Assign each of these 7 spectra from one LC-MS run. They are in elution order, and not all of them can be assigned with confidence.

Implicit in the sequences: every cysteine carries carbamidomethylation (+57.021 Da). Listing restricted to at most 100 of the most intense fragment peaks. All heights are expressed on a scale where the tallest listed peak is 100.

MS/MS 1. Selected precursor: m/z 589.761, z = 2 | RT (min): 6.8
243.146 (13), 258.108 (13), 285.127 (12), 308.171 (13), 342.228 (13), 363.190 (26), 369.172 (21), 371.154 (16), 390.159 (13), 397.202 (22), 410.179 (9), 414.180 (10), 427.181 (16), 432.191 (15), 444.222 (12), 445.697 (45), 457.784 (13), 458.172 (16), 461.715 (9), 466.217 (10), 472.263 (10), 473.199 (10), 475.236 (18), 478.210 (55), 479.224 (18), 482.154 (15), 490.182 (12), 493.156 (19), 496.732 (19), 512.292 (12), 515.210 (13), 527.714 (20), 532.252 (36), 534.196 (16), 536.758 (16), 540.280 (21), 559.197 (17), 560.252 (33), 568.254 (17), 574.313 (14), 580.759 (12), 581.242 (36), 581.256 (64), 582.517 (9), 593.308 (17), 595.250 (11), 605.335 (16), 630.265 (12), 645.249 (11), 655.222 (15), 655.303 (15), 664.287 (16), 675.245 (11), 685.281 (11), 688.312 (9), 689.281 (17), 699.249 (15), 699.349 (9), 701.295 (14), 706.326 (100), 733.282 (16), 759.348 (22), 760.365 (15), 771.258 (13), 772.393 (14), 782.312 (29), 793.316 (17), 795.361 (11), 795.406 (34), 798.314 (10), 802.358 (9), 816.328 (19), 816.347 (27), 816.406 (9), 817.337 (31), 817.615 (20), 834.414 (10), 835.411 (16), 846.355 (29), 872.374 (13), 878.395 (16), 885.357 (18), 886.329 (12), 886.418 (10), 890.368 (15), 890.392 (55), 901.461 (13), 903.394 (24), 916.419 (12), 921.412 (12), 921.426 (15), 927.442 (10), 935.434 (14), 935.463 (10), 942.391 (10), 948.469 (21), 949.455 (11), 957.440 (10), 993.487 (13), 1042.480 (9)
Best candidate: DDNKDIDSEK
Certainty: near certain
Bond coverage: 6 of 9
Taxon: Homo sapiens
Observed mass: 1177.507 Da
Order not fixed by the main ion series: D5-I6, S8-K10
What each peak is:
- 363.190: y3
- 478.210: y4
- 706.326: y6
- 834.414: y7
- 948.469: y8
- 532.252: y9^2
- 473.199: b4
- 816.328: b7
- 688.312: y6-18
- 816.406: y7-18
- 466.217: y8-17^2
- 798.314: b7-18
- 885.357: b8-18
- 886.329: b8-17
- 580.759: precursor-18^2
- 581.256: precursor-17^2

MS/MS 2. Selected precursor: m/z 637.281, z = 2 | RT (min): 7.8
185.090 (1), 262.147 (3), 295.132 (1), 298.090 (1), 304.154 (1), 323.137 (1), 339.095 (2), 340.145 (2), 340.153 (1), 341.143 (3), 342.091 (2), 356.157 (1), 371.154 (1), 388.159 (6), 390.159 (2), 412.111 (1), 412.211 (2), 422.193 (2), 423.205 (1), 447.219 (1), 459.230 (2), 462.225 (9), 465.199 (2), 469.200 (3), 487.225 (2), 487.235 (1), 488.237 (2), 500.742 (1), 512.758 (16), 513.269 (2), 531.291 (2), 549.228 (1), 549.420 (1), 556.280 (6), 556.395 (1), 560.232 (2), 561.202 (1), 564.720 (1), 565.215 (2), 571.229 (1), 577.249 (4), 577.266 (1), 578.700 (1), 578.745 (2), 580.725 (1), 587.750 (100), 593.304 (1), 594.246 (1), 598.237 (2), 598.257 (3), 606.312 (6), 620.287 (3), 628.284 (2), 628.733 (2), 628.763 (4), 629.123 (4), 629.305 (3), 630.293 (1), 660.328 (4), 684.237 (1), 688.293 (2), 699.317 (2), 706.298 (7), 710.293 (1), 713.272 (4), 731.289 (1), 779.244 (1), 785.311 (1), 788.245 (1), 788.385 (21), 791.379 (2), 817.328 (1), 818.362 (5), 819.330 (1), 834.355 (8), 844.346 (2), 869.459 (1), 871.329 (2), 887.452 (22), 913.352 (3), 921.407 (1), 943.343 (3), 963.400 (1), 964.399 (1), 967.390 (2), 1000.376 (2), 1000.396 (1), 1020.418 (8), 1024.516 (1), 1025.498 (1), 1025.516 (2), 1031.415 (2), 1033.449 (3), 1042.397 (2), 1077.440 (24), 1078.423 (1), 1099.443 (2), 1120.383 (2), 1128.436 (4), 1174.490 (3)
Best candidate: VPGGEQEDAESR
Certainty: near certain
Bond coverage: 10 of 11
Taxon: Homo sapiens
Observed mass: 1272.547 Da
Order not fixed by the main ion series: A9-E10
What each peak is:
- 262.147: y2
- 462.225: y4
- 577.249: y5
- 706.298: y6
- 834.355: y7
- 963.400: y8
- 1020.418: y9
- 1077.440: y10
- 1174.490: y11
- 587.750: y11^2
- 1099.443: b11
- 560.232: y5-17
- 688.293: y6-18
- 817.328: y7-17
- 578.745: y11-18^2
- 628.284: precursor-18^2
- 628.763: precursor-17^2
- 341.143: internal-PGGE
- 469.200: internal-PGGEQ
- 964.399: y8 isotope
Further peaks fit a co-eluting peptide: YSHVQEVQER, charge 2, m/z 637.80; its peaks: b3 388.159, b4 487.225, y5 660.328, y6 788.385, y7 887.452, y8 1024.516

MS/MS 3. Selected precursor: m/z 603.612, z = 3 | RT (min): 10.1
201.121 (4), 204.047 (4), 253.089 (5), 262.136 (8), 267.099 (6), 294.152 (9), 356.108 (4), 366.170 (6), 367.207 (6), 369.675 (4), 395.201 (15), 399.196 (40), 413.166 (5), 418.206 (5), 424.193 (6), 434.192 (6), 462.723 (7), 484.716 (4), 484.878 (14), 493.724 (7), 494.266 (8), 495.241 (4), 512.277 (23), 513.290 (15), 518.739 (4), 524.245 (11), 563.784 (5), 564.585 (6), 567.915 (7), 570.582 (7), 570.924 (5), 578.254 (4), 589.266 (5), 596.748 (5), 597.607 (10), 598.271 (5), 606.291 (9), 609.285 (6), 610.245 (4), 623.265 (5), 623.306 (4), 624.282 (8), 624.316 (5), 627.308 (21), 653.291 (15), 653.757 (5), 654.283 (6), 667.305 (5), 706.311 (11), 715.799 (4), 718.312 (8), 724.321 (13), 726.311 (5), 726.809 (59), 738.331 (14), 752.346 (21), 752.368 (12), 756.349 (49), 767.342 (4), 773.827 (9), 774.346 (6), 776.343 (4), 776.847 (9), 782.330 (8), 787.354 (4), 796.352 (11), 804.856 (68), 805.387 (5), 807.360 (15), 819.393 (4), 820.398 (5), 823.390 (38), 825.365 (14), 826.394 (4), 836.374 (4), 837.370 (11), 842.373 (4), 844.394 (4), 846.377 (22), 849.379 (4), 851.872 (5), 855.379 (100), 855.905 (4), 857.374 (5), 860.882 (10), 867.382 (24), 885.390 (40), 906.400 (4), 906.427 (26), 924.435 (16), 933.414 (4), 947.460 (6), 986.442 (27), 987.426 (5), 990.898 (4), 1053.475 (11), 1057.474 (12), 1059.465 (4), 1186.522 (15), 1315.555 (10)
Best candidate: YRFMGTEAYAESIDR
Certainty: likely
Observed mass: 1807.814 Da
What each peak is:
- 924.435: y8
- 462.723: y8^2
- 1053.475: y9
- 606.291: y11^2
- 823.390: y14^2
- 598.271: b4
- 756.349: b6
- 885.390: b7
- 836.374: y7-17
- 418.206: y7-18^2
- 906.427: y8-18
- 518.739: y9-17^2
- 738.331: b6-18
- 369.675: b6-18^2
- 867.382: b7-18
- 434.192: b7-18^2
- 597.607: precursor-18^3

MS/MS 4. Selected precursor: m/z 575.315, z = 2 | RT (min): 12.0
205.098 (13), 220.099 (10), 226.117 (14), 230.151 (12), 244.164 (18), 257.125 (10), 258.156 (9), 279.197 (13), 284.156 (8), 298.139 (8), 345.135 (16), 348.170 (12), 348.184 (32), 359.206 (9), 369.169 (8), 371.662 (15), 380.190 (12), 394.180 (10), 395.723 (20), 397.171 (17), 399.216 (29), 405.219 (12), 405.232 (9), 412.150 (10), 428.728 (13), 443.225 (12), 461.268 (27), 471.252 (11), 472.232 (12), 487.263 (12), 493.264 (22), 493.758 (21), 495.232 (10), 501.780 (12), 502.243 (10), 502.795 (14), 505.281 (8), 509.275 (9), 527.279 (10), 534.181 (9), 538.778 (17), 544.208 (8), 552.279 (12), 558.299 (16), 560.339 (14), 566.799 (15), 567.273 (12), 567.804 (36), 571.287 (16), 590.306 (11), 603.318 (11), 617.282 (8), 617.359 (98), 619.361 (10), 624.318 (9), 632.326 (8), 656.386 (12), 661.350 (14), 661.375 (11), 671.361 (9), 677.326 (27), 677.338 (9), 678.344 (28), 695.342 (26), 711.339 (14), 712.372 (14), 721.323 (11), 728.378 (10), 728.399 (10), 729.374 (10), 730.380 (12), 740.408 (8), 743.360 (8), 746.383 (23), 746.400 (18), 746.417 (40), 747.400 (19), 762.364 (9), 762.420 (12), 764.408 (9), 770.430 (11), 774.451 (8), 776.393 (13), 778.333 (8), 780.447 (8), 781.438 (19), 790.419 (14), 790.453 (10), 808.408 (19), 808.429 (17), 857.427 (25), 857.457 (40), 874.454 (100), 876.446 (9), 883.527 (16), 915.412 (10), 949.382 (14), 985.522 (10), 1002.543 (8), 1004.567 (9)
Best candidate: FKQEGVLNSK
Certainty: near certain
Bond coverage: 7 of 9
Taxon: Homo sapiens
Observed mass: 1148.615 Da
Order not fixed by the main ion series: N8-K10
What each peak is:
- 348.184: y3
- 461.268: y4
- 560.339: y5
- 617.359: y6
- 746.400: y7
- 874.454: y8
- 1002.543: y9
- 501.780: y9^2
- 728.399: y7-18
- 729.374: y7-17
- 857.427: y8-17
- 428.728: y8-18^2
- 258.156: b2-18
- 566.799: precursor-17^2
- 443.225: internal-KQEG

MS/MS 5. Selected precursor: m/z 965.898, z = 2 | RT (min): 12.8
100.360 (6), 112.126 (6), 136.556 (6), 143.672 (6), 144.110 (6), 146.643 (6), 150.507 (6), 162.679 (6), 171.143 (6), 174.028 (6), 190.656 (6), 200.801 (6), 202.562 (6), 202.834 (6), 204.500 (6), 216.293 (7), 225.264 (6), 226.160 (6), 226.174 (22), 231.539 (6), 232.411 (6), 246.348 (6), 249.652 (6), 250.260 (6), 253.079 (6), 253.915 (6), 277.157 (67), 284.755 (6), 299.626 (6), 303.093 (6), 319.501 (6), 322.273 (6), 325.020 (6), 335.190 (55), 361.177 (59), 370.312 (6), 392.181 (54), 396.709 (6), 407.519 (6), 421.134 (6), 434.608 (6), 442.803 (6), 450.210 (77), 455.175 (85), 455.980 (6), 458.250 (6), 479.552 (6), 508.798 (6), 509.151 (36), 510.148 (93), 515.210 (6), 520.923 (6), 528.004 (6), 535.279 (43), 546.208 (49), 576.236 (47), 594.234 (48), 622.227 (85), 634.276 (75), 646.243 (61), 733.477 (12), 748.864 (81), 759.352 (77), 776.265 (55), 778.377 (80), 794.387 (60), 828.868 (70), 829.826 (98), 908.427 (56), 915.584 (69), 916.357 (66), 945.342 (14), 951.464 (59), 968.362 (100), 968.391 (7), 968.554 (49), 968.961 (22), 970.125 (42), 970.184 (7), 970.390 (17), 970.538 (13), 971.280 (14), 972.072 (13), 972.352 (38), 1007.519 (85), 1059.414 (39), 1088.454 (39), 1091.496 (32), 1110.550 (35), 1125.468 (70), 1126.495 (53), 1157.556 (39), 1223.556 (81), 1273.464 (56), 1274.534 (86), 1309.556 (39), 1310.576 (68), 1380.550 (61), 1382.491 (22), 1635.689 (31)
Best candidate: YDDDISPSEDKDTDSTK
Certainty: very likely
Bond coverage: 7 of 16
Taxon: Homo sapiens
Observed mass: 1929.781 Da
Order not fixed by the main ion series: Y1-D4, S6-P7, S8-D10, K11-D12, S15-K17
What each peak is:
- 335.190: y3
- 450.210: y4
- 794.387: y7
- 1125.468: y10
- 1309.556: y12
- 509.151: b4
- 622.227: b5
- 1380.550: b12
- 1635.689: y15-17
- 594.234: a5

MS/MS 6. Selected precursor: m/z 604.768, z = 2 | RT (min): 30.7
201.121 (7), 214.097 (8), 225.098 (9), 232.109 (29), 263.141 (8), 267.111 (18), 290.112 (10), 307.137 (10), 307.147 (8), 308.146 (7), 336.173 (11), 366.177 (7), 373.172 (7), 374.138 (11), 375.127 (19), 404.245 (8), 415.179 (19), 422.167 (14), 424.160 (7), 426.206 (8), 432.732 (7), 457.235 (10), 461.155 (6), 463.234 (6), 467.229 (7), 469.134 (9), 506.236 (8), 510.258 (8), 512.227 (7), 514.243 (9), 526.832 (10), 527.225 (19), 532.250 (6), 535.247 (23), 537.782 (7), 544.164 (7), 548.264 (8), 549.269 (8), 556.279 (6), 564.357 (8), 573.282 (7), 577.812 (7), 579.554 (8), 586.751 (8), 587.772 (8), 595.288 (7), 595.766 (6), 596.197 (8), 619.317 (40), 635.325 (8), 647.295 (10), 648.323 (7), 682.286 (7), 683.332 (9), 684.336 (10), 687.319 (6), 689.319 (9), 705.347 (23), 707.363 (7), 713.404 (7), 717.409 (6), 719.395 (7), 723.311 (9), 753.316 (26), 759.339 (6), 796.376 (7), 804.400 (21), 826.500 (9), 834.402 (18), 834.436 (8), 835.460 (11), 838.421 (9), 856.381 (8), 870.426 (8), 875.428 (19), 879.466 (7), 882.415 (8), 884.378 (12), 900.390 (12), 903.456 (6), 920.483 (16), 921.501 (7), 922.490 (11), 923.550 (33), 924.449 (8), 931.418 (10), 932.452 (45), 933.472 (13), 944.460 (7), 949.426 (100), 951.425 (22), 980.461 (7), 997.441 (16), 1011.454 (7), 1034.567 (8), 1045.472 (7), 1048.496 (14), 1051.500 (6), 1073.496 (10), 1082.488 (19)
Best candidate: CVDEGLLDCK
Certainty: near certain
Bond coverage: 8 of 9
Taxon: Homo sapiens
Observed mass: 1207.521 Da
Order not fixed by the main ion series: C9-K10
What each peak is:
- 307.147: y2
- 422.167: y3
- 535.247: y4
- 648.323: y5
- 705.347: y6
- 834.402: y7
- 949.426: y8
- 1048.496: y9
- 375.127: b3
- 290.112: y2-17
- 931.418: y8-18
- 884.378: b8-18
- 232.109: a2
- 595.766: precursor-18^2
- 415.179: internal-DEGL
Further peaks fit a co-eluting peptide: HEM[Oxidation]LPEFYK, charge 2, m/z 605.28; its peaks: b4 527.225, y5 683.332, b6 753.316, b7 900.390

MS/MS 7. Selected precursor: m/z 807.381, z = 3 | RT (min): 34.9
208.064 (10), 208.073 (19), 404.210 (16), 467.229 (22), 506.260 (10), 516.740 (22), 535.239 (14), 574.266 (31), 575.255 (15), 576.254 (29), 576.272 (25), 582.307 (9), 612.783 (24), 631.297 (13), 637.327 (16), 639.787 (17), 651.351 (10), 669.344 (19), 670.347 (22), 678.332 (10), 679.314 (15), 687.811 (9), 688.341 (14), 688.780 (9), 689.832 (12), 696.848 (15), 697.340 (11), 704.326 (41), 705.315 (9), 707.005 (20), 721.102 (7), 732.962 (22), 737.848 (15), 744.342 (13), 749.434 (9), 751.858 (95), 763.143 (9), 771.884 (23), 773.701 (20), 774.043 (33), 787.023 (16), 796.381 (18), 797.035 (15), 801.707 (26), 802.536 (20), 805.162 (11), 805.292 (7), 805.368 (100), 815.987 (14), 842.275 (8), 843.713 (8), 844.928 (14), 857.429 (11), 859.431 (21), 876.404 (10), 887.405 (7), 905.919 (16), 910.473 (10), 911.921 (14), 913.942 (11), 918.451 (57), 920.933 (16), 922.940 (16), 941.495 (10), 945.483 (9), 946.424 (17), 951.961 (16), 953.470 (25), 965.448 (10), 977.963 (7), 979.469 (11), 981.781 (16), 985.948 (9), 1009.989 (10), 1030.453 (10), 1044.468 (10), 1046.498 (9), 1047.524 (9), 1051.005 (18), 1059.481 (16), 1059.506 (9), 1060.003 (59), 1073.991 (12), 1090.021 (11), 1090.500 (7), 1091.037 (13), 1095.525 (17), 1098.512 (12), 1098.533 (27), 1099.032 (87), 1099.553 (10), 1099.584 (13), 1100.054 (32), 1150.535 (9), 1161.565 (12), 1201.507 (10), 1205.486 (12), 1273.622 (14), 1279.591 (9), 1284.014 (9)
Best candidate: SHPPLHEYADLNQLTQGDQEK
Certainty: near certain
Bond coverage: 10 of 20
Taxon: Homo sapiens
Observed mass: 2419.121 Da
Order not fixed by the main ion series: S1-H2, P3-H6, E7-A9, L11-N12, G17-D18, Q19-K21
What each peak is:
- 404.210: y3
- 576.254: y5
- 704.326: y6
- 805.368: y7
- 918.451: y8
- 1046.498: y9
- 1273.622: y11
- 637.327: y11^2
- 876.404: y15^2
- 1098.533: y19^2
- 669.344: b6
- 516.740: b9^2
- 574.266: b10^2
- 751.858: b13^2
- 922.940: b16^2
- 1090.021: y19-17^2
- 679.314: b12-17^2
- 913.942: b16-18^2
- 801.707: precursor-17^3

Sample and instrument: The sample is from Homo sapiens. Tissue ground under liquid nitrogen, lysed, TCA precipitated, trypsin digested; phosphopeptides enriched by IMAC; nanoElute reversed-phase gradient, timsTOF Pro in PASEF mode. Conditions of this sample: material: esophagogastric junction tissue. Digestion enzyme: trypsin.